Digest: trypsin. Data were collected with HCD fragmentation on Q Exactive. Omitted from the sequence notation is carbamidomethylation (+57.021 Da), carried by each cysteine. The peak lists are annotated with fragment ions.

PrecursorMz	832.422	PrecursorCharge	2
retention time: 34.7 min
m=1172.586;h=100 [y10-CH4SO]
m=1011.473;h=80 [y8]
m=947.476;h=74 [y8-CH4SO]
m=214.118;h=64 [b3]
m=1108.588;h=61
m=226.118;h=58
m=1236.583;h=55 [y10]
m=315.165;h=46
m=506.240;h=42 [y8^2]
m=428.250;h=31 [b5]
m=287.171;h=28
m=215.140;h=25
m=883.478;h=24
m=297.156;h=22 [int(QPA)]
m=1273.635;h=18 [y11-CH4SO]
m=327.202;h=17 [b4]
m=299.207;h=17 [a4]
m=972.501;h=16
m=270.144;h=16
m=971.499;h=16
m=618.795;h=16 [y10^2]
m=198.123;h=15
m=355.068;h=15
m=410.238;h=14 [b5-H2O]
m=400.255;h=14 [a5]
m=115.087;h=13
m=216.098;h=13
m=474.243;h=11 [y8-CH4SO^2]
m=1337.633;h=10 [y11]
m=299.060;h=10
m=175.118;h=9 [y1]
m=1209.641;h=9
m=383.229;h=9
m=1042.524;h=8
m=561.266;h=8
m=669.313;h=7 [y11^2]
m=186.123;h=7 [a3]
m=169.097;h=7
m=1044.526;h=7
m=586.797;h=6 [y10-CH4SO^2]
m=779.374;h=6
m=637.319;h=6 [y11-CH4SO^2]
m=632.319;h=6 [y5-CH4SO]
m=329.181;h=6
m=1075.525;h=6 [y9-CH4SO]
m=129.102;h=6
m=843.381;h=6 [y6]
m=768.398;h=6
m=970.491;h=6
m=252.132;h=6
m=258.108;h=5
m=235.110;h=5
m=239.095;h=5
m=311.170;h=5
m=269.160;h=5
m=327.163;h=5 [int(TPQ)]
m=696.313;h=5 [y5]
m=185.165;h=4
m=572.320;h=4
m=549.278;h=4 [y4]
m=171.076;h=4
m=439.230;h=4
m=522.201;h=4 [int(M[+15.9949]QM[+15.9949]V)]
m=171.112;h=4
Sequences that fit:
* GGVITPQPAFM[+15.9949]QM[+15.9949]VR, secure, 99%
Mods: oxidation on M11 and oxidation on M13 | Formula: C72H118N20O21S2 | Calculated monoisotopic mass: 1662.8222 Da | Intensity explained: 58% | Bonds covered: 8 of 14 | Observed mass: 1662.829 Da